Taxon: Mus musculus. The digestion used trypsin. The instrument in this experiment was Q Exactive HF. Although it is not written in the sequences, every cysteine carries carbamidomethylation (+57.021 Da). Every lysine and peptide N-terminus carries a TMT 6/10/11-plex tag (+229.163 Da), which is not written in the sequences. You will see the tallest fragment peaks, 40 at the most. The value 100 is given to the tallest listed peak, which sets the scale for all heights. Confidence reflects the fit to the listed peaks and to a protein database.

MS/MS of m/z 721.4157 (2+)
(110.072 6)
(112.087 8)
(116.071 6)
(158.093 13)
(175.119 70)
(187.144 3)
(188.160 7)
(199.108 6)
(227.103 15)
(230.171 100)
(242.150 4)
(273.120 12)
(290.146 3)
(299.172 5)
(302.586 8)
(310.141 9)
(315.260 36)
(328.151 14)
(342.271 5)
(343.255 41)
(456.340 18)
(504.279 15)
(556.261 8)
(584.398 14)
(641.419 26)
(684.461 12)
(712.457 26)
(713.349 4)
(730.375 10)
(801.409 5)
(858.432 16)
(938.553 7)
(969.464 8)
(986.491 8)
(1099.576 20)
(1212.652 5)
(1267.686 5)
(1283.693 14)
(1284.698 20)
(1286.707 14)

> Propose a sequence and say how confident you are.
ILQGAPETLDR (prob. 99%)

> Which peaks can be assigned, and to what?
112.087: imm R-NH3; 158.093: y1-NH3; 175.119: y1; 199.108: internal-PE-CO; 227.103: internal-PE; 230.171: cleaved tag; 242.150: internal-LQ; 273.120: y2-NH3; 290.146: y2; 299.172: internal-LQG; 310.141: internal-PET-H2O; 315.260: a1; 328.151: internal-PET; 343.255: b1; 456.340: b2; 504.279: y4; 556.261: internal-PETLD; 584.398: b3; 641.419: b4; 684.461: a5; 712.457: b5; 713.349: y6-NH3; 730.375: y6; 801.409: y7; 858.432: y8; 938.553: b7; 969.464: y9-NH3; 986.491: y9; 1099.576: y10

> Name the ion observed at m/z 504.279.
The ion y4 accounts for m/z 504.279: the last 4 residues (TLDR), charge 1+.